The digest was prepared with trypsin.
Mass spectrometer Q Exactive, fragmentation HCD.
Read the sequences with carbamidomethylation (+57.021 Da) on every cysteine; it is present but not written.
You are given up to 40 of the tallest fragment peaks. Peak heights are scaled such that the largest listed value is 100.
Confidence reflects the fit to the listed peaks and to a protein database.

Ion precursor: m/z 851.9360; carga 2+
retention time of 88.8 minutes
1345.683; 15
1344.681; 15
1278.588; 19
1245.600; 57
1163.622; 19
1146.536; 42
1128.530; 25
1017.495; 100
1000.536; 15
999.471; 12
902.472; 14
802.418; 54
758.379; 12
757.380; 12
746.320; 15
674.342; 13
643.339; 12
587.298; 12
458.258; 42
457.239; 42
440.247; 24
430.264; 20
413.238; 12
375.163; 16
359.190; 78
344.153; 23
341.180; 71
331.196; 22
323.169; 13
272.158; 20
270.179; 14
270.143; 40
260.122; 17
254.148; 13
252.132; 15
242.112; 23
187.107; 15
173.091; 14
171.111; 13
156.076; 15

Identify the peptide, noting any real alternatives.
VSTAVVEPYNSVLSTH - 0.99

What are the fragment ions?
y1 at 156.076 | y3 at 344.153 | y4 at 457.239 | y6 at 643.339 | y7 at 757.380 | y9 at 1017.495 | y10 at 1146.536 | y11 at 1245.600 | y12 at 1344.681 | b2 at 187.107 | b4 at 359.190 | b5 at 458.258 | y10-H2O at 1128.530 | b3-H2O at 270.143 | b4-H2O at 341.180 | b5-H2O at 440.247 | a4 at 331.196 | a5 at 430.264 | internal-AV at 171.111 | internal-TA at 173.091 | internal-STA-H2O at 242.112 | internal-TAV-H2O at 254.148 | internal-STA at 260.122 | internal-AVV at 270.179 | internal-TAV at 272.158 | internal-PYN at 375.163 | y12 13C at 1345.683

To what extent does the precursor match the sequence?
Calculated m/z: 851.9360; error: 0.0 ppm.